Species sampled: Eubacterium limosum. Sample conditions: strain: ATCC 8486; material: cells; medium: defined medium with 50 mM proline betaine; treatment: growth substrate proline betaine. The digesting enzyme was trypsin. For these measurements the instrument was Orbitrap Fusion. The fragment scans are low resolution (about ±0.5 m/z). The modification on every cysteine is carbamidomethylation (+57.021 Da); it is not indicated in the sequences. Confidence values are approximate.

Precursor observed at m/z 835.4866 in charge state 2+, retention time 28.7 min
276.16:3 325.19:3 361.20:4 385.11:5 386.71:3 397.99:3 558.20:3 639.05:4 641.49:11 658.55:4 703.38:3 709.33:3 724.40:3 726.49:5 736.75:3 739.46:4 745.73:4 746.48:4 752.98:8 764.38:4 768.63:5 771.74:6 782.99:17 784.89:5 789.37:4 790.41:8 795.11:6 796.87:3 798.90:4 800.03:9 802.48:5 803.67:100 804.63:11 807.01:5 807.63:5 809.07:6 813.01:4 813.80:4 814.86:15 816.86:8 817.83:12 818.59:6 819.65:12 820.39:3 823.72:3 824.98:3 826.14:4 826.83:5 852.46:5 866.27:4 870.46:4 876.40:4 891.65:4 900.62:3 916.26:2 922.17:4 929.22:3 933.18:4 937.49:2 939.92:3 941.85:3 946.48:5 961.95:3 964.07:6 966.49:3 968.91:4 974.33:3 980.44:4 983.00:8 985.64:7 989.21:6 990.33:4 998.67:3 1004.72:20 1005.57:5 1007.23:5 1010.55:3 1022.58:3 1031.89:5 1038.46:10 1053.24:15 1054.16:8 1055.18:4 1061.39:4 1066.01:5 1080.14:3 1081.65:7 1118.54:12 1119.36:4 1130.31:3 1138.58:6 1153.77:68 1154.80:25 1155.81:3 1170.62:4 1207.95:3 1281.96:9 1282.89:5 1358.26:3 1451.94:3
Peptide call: M[+15.9949]AGLKPDAVIIVATVR
Estimated confidence: 99%
Backbone bonds with an ion: 6 of 15
Measured neutral mass: 1668.959 Da
Residues the ladder does not order: M1-A2, P6-V9, I11-R16
Ion assignments: 1153.77 -> y11; 1154.80 -> y11 isotope; 641.49 -> y6-17 or y12^2+; 1281.96 -> y12; 752.98 -> y15-18^2+; 771.74 -> y7; 1282.89 -> y12 isotope; 361.20 -> a4; 658.55 -> y6; 276.16 -> b3; 1451.94 -> y14